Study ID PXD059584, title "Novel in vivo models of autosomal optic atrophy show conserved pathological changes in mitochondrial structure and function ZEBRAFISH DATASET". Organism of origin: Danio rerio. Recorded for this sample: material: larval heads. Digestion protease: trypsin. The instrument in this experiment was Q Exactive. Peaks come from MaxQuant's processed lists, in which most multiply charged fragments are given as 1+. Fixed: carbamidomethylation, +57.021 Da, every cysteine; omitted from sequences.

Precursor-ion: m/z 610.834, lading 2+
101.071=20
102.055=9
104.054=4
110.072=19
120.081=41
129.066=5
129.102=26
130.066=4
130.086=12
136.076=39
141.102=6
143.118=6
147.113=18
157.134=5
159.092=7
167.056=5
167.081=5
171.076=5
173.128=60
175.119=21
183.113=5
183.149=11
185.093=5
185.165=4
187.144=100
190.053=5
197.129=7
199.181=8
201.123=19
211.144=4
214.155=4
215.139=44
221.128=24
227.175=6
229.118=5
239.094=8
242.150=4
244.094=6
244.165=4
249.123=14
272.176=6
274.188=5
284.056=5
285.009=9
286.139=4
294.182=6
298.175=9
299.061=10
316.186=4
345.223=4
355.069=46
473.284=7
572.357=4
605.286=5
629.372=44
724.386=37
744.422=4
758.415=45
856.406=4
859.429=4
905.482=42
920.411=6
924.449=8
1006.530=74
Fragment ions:
ion	m/z
y1	175.119
y2	274.188
y3	345.223
y4	473.284
y5	572.357
y6	629.372
y7	758.415
y8	905.482
y9	1006.530
b2	215.139
b3	316.186
b2-H2O	197.129
b3-H2O	298.175
b8-NH3	859.429
a2	187.144
int TF-CO	221.128
int TF	249.123
int EGV	286.139
Q immonium	101.071
E immonium	102.055
F immonium	120.081
Proposed peptide: TLTFEGVQAVR - 0.99
Molecular formula: C54H89N15O17 | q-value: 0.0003 | From protein: Brain-type fatty acid-binding protein (fabp7a, Q9I8N9) | Taxon: Danio rerio | Termini: one end was not made by the enzyme | Order not shown by the fragments: T1-L2